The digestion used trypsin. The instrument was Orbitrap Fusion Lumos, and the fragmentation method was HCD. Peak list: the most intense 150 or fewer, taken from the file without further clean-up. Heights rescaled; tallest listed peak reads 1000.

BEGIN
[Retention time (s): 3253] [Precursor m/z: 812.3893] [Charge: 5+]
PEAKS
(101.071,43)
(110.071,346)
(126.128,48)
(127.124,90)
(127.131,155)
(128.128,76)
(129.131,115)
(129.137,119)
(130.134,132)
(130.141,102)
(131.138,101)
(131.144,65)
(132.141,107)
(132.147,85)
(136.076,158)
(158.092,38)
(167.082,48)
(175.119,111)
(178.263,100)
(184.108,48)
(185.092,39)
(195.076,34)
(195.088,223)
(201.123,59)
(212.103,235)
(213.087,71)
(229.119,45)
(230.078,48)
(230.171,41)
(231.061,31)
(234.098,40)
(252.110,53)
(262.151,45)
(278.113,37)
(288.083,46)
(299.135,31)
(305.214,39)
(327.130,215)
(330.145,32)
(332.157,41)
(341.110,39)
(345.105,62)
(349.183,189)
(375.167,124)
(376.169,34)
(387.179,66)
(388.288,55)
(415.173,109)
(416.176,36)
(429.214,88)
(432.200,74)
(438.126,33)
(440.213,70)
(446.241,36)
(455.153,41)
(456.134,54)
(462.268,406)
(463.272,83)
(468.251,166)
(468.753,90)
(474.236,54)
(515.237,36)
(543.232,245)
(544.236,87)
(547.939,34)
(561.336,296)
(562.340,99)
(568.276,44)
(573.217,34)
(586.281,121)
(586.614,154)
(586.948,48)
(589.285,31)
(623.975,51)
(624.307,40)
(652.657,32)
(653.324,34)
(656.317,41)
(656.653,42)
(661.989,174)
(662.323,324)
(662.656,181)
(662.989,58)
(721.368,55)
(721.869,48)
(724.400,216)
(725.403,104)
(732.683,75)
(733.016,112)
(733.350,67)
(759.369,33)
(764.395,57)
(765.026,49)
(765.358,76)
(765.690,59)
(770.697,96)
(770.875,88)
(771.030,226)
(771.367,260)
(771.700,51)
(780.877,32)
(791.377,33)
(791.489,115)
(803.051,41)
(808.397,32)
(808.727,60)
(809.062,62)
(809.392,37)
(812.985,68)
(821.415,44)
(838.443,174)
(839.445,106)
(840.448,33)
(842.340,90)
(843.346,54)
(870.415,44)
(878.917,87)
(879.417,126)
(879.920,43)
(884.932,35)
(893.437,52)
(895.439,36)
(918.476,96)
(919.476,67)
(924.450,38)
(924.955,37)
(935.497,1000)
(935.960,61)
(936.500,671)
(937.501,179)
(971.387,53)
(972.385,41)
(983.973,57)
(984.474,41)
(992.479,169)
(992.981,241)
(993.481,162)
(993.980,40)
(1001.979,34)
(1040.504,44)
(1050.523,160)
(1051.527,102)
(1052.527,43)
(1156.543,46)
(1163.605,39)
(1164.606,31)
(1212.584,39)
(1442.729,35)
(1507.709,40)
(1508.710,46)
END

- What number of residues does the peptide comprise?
  Peptide length = 34 residues.

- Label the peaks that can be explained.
  101.071 imm. Q | 110.071 imm. H | 126.128 reporter | 127.124 reporter | 127.131 reporter | 128.128 reporter | 129.131 reporter | 129.137 reporter | 130.134 reporter | 130.141 reporter | 131.138 reporter | 131.144 reporter | 132.141 reporter | 132.147 reporter | 136.076 imm. Y | 158.092 y1-NH3 | 167.082 internal PS-H2O | 175.119 y1 | 184.108 internal NP-CO | 185.092 internal PS | 195.088 b2 | 201.123 internal LS | 212.103 internal NP | 213.087 internal PD | 229.119 internal DL | 230.078 internal DN | 231.061 internal DD | 234.098 b3-H2O | 252.110 b3 | 262.151 y2 | 278.113 internal NY | 288.083 internal GDD | 305.214 intact tag | 327.130 internal NPD | 332.157 y3-NH3 | 345.105 internal GGDD | 349.183 y3 | 375.167 internal PNY | 376.169 internal PNY isotope | 387.179 a4 | 415.173 b4 | 416.176 b4 isotope | 440.213 internal DLNP | 462.268 y4 | 463.272 y4 isotope | 468.251 y8++ | 468.753 y8++ isotope | 474.236 internal PNYV | 515.237 a5 | 543.232 b5 | 544.236 b5 isotope | 547.939 b12+++ | 561.336 y5 | 562.340 y5 isotope | 568.276 internal PDNLQ | 586.281 b13+++ | 586.614 b13+++ isotope | 586.948 b13+++ 2nd isotope | 623.975 b14+++ | 624.307 b14+++ isotope | 661.989 b15+++ | 662.323 b15+++ isotope | 662.656 b15+++ 2nd isotope | 662.989 b15+++ 3rd isotope | 724.400 y6 | 725.403 y6 isotope | 732.683 b17+++ | 733.016 b17+++ isotope | 733.350 b17+++ 2nd isotope | 770.697 b18+++ | 770.875 b11++ | 771.030 b18+++ isotope | 771.367 b18+++ 2nd isotope | 771.700 b18+++ 3rd isotope | 808.397 b19+++ | 808.727 b19+++ isotope | 809.062 b19+++ 2nd isotope | 809.392 b19+++ 3rd isotope | 838.443 y7 | 839.445 y7 isotope | 840.448 y7 2nd isotope | 842.340 b8 | 843.346 b8 isotope | 878.917 b13++ | 879.417 b13++ isotope | 879.920 b13++ 2nd isotope | 918.476 y8-NH3 | 919.476 y8-NH3 isotope | 935.497 y8 | 936.500 y8 isotope | 937.501 y8 2nd isotope | 971.387 b9 | 972.385 b9 isotope | 983.973 b15-NH3++ | 984.474 b15-NH3++ isotope | 992.479 b15++ | 992.981 b15++ isotope | 993.481 b15++ 2nd isotope | 993.980 b15++ 3rd isotope | 1050.523 y9 | 1051.527 y9 isotope | 1052.527 y9 2nd isotope | 1163.605 y10 | 1164.606 y10 isotope | 1507.709 y14 | 1508.710 y14 isotope

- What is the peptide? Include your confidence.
  1) HGGYQPSDEHK(tmtpro)TDLNPDNLQGGDDLDPNYVLSSR (99%)